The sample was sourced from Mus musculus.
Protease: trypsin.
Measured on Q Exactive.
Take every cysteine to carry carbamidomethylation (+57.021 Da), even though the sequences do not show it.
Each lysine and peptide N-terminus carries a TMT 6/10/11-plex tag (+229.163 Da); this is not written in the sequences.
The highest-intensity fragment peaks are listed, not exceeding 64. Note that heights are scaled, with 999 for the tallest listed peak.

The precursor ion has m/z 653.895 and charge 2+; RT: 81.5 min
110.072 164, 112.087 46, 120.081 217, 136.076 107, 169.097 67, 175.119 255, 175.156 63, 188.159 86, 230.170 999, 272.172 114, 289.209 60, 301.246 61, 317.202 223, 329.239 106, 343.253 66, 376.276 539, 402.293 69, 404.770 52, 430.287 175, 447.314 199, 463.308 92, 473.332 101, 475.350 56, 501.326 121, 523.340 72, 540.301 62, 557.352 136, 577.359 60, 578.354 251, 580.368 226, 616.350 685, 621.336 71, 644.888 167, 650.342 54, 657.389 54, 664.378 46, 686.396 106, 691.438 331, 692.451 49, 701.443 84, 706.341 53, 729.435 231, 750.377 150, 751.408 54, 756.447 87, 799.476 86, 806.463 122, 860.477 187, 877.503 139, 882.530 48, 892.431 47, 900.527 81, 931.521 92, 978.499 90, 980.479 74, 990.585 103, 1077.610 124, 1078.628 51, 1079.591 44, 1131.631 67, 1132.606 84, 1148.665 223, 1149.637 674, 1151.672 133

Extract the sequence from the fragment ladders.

From precursor m/z 653.895 and charge 2+, the neutral mass comes to 1305.775 Da.

y ladder (C-terminus first), start = water + proton (19.018):
y1 376.276: +357.258 = K(+229.16)
y2 447.314: +71.038 = A
y3 578.354: +131.040 = M
y4 691.438: +113.084 = L/I
y5 806.463: +115.025 = D
y6 877.503: +71.040 = A
y7 990.585: +113.082 = L/I
Last y ion to whole peptide (MH+): 316.20 = S with the terminal +229.16

From the N-terminus, the b series, with one proton (1.007) as its origin:
b1 317.202: +316.195 = S with the terminal +229.16
b2 430.287: +113.085 = L/I
b3 501.326: +71.039 = A
b4 616.350: +115.024 = D
b5 729.435: +113.085 = L/I
b6 860.477: +131.042 = M
b7 931.521: +71.044 = A
Remaining mass between the last b ion and MH+ - H2O: 357.25 = K(+229.16)

The matching sequence is SLADIMAK, which has a calculated mass of 1305.773 Da. Telling L from I takes more than these masses.

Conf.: secure
Assignments:
tag ion: 230.170
a1: 289.209
b1: 317.202
y1: 376.276
a2: 402.293
b2: 430.287
y2: 447.314
a3: 473.332
b3: 501.326
y3: 578.354
b4: 616.350
parent-18^2+: 644.888
y4: 691.438
a5: 701.443
b5: 729.435
y5: 806.463
b6: 860.477
y6: 877.503
b7: 931.521
y7: 990.585